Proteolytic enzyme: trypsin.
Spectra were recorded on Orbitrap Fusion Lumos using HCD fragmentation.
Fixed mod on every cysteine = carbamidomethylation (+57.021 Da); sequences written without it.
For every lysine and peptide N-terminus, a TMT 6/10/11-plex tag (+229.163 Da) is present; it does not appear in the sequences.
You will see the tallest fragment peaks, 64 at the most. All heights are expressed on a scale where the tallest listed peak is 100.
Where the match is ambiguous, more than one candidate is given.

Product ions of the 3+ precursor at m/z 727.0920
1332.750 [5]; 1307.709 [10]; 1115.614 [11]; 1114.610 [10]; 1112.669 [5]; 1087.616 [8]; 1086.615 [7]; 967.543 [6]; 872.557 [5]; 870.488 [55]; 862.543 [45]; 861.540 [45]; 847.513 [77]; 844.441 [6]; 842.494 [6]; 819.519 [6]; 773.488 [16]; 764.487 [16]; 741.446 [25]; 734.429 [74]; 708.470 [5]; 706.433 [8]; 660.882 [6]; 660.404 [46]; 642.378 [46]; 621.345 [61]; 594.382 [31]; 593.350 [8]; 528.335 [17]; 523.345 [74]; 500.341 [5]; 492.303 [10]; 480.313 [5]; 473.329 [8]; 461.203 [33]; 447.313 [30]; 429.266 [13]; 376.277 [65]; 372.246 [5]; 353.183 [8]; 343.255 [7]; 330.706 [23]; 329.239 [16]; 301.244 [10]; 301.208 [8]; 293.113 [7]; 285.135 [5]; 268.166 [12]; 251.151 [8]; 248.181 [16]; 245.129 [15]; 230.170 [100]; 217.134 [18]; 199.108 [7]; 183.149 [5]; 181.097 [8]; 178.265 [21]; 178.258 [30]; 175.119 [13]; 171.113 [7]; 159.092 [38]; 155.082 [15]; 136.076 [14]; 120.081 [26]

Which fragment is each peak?
376.277,y_1
523.345,y_2
660.404,y_3
330.706,y_3++
773.488,y_4
872.557,y_5
1332.750,y_9
329.239,b_1
492.303,b_2
621.345,b_3
734.429,b_4
847.513,b_5
1307.709,b_9
301.244,a_1
593.350,a_3
706.433,a_4
819.519,a_5
171.113,internal PT-CO
181.097,internal PT-H2O
199.108,internal PT
251.151,internal LH
285.135,internal HF
293.113,internal YE
461.203,internal PTFD
120.081,imm(F)
136.076,imm(Y)
230.170,intact tag

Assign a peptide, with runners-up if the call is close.
VYEILPTFDVLHFK 99%

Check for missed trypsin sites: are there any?
The peptide contains none.

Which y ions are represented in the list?
y1, y2, y3, y4, y5 and y9.

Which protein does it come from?
Pannexin (Panx1, G3HSP2), residues 307 to 320; number of other genes with the same peptide: 1.